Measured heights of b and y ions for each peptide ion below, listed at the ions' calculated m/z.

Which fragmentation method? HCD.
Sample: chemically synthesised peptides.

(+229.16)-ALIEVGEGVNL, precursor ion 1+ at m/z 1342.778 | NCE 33
246.145	2	y2
301.207	27	b1
414.291	55	b2
527.375	48	b3
588.299	1	y6
656.418	100	b4
687.367	2	y7
755.486	42	b5
812.508	17	b6
941.551	20	b7
998.572	20	b8
1097.640	13	b9
1211.683	6	b10

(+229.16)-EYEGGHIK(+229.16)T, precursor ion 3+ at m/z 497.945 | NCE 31
120.066	2	y1
359.213	3	b1
364.237	10	y4 2+
392.748	2	y5 2+
421.258	7	y6 2+
451.714	72	b6 2+
477.323	81	y2
508.256	8	b7 2+
522.276	8	b2
567.311	2	y8 2+
590.407	55	y3
651.319	16	b3
708.340	11	b4
765.362	100	b5
841.509	2	y6
902.421	19	b6
970.552	1	y7
1015.505	2	b7

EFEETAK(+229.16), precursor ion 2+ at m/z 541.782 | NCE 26
277.118	23	b2
339.205	2	y4 2+
376.276	75	y1
403.727	6	y5 2+
406.161	14	b3
447.313	96	y2
477.261	3	y6 2+
535.203	7	b4
548.361	100	y3
636.251	4	b5
677.403	46	y4
707.288	1	b6
806.446	28	y5

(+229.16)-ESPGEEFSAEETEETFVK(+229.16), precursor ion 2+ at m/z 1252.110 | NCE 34
359.213	56	b1
376.276	100	y1
446.245	72	b2
475.344	33	y2
600.319	6	b4
622.413	28	y3
723.460	33	y4
729.362	33	b5
852.503	17	y5
858.404	33	b6
981.545	11	y6
1005.473	22	b7
1029.491	17	y16 2+
1073.007	6	y17 2+
1082.593	22	y7
1092.505	11	b8
1163.542	11	b9
1211.636	17	y8
1292.584	17	b10
1340.678	11	y9
1411.715	6	y10
1421.627	11	b11
1498.747	11	y11
1645.816	6	y12

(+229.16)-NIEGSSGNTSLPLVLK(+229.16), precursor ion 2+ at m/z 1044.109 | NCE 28
344.213	18	b1
376.276	56	y1
457.297	30	b2
489.360	50	y2
586.340	43	b3
588.428	20	y3
643.361	10	b4
701.512	2	y4
730.393	14	b5
798.565	100	y5
817.425	12	b6
874.447	4	b7
911.649	11	y6
988.490	13	b8
998.681	15	y7
1089.537	11	b9
1099.729	9	y8
1176.569	16	b10
1213.772	4	y9
1270.793	8	y10
1289.653	52	b11
1357.825	10	y11
1444.857	3	y12
1499.790	8	b13
1501.879	17	y13
1598.859	10	b14
1630.921	8	y14
1711.943	8	b15
1744.005	2	y15

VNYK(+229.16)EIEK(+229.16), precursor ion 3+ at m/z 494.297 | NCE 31
214.119	26	b2
367.724	7	b4 2+
376.276	26	y1
377.182	4	b3
432.245	5	b5 2+
505.318	100	y2
552.855	32	y5 2+
618.402	28	y3
634.387	46	y6 2+
691.408	19	y7 2+
734.440	2	b4
747.445	20	y4
863.482	9	b5